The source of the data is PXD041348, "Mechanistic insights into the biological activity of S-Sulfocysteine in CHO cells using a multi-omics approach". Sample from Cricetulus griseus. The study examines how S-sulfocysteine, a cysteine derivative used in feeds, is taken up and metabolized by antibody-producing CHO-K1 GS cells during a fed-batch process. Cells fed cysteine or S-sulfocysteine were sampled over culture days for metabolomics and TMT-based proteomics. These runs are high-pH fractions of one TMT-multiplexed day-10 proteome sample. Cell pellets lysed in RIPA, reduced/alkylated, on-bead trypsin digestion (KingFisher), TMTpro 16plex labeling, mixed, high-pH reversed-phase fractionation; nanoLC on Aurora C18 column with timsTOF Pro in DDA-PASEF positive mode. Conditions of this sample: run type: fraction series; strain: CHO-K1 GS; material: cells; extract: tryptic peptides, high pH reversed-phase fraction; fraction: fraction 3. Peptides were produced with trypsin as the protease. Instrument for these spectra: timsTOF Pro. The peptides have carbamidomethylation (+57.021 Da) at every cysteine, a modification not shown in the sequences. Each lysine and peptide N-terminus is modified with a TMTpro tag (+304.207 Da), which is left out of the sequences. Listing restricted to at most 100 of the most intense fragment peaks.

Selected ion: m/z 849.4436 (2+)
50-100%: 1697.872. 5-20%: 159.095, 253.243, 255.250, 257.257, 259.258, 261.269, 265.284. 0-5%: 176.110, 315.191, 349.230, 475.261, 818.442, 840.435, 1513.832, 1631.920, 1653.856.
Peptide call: IASASTWSDGGSVR (60%)
Measured neutral mass: 1696.873 Da
Peak annotations:
475.261	y5
840.435	precursor-H2O++
1697.872	precursor